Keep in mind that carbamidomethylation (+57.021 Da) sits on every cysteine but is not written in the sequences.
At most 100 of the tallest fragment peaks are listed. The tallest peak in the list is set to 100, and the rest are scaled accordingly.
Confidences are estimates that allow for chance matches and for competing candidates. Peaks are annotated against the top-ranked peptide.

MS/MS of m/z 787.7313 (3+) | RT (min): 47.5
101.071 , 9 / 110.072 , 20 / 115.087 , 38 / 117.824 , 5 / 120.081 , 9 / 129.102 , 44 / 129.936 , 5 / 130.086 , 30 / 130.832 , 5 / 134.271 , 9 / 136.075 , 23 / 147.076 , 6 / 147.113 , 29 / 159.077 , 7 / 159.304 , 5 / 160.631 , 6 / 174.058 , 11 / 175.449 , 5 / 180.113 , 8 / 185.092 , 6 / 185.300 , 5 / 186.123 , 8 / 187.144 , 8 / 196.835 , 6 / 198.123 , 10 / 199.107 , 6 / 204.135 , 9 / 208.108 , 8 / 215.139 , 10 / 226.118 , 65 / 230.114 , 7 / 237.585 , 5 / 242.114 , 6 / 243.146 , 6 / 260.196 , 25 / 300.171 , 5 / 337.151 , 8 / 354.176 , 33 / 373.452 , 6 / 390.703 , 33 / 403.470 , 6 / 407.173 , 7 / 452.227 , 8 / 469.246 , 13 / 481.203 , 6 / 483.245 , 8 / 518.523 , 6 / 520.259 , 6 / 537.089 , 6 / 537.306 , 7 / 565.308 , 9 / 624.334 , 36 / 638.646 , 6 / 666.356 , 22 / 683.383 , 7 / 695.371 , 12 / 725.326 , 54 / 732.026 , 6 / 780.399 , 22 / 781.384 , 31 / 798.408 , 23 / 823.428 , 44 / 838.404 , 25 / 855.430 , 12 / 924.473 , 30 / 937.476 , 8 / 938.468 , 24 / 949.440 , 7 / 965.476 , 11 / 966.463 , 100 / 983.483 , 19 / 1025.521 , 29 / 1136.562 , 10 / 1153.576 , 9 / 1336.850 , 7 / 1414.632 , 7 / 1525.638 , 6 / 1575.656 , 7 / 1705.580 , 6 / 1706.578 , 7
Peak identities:
  966.463 b9-NH3
  226.118 b2
  129.102 y1-H2O
  823.428 y9
  624.334 y6
  354.176 QPQ internal
  390.703 b7-H2O 2+
  781.384 b7-NH3
  130.086 y1-NH3
  924.473 y10
  147.113 y1
  1025.521 y11
  260.196 y2
  838.404 b8-NH3
  798.408 b7
  136.075 immonium Y
  780.399 b7-H2O
  666.356 b6-NH3
  983.483 b9
  469.246 b4
  695.371 y7
  855.430 b8
  965.476 b9-H2O
  215.139 IT internal
  198.123 a2
  1136.562 y12-NH3
  1153.576 y12
  101.071 a1
  565.308 b5-NH3
  452.227 b4-NH3
  483.245 b9-H2O 2+
  208.108 b2-H2O
  187.144 IT-CO internal
  683.383 b6
  537.306 y5
  159.077 TG internal
  230.114 QT internal
  185.092 PS internal
Assignment: QPSRITN[Deamidated]GQPQQTTGAASGGYIK, probability 98%
Modifications: deamidation on N7; Elemental formula: C99H161N31O36; Theoretical neutral mass: 2360.1721 Da; Intensity explained: 68%; Bond coverage: 15 of 22; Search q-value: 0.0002; Source protein: Synaptosomal-associated protein 23 (Snap23, O09044); Location: 118-140; Order taken from the database: Q1-P2, S3-R4, I5-T6, P10-Q11, G15-A16, G19-Y21

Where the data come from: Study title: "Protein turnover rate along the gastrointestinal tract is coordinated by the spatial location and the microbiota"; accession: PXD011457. The origin of the sample is Mus musculus. Sample details: fraction: SAX fraction pH 11. Proteolysis was carried out with trypsin. The method of fragmentation was HCD.